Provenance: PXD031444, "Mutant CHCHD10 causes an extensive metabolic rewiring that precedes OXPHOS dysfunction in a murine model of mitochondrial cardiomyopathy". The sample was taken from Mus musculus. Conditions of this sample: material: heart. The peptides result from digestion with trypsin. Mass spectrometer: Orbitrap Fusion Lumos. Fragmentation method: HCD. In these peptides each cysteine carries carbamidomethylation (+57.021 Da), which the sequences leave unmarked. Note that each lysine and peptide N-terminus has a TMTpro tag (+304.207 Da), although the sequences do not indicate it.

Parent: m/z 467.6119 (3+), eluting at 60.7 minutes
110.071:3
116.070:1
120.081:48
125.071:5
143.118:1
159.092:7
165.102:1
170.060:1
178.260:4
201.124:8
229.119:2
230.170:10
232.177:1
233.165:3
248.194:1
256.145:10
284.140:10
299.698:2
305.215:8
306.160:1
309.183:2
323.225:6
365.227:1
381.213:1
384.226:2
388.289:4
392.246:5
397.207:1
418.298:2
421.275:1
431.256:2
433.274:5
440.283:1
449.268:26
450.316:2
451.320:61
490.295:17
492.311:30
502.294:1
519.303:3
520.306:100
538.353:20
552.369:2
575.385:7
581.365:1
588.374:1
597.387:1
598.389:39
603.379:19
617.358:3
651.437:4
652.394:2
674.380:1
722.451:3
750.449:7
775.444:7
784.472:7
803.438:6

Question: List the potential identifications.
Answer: SGAPWFK [0.99]

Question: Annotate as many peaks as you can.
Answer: 120.08 imm(F) | 159.09 imm(W) | 256.15 int. PW-CO | 284.14 int. PW | 299.70 y2(2+) | 305.22 whole tag | 384.23 y3-NH3(2+) | 392.25 b1 | 421.28 a2 | 431.26 b2-H2O | 449.27 b2 | 451.32 y1 | 492.31 a3 | 502.29 b3-H2O | 520.31 b3 | 581.37 y2-NH3 | 598.39 y2 | 617.36 b4 | 775.44 a5 | 784.47 y3 | 803.44 b5

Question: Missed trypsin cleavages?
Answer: None present.

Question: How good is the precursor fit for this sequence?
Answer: +2.1 ppm, based on a calculated m/z of 467.6109.

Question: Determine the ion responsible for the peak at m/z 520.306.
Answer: You are looking at b3 at m/z 520.306, which corresponds to the first 3 residues (SGA), charge 1+.

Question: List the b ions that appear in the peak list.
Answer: b1, b2, b3, b4 and b5.